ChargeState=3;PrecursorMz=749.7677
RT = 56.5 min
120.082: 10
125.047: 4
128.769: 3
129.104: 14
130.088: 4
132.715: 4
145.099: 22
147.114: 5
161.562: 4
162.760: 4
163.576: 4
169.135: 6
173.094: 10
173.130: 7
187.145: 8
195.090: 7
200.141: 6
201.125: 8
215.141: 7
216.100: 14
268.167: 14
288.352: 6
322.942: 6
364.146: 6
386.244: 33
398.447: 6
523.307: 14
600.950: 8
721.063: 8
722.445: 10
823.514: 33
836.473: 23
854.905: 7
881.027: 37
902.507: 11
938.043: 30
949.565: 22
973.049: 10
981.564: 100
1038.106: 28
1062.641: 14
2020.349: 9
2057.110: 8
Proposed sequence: ATISNDGATILKLLDVVHPAAK, firm, 99%
Elemental formula: C100H171N27O31
Calculated monoisotopic mass: 2246.2634 Da
Precursor error: +7.9 ppm
Protein's organism: Homo sapiens
Interpreted peaks: y1 (147.114), y3²⁺ (145.099), y4 (386.244), y5 (523.307), y8 (836.473), y9 (949.565), y10 (1062.641), y16²⁺ (823.514), y17²⁺ (881.027), y18²⁺ (938.043), y19²⁺ (981.564), y20²⁺ (1038.106), b2 (173.094), y1-H2O (129.104), y1-NH3 (130.088), y2-H2O (200.141), y2-NH3 (201.125), y19-NH3²⁺ (973.049), b3-H2O (268.167), TI-CO internal (187.145), TI internal (215.141)

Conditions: Sample: Homo sapiens. For digestion, trypsin was used. Fragmentation: HCD.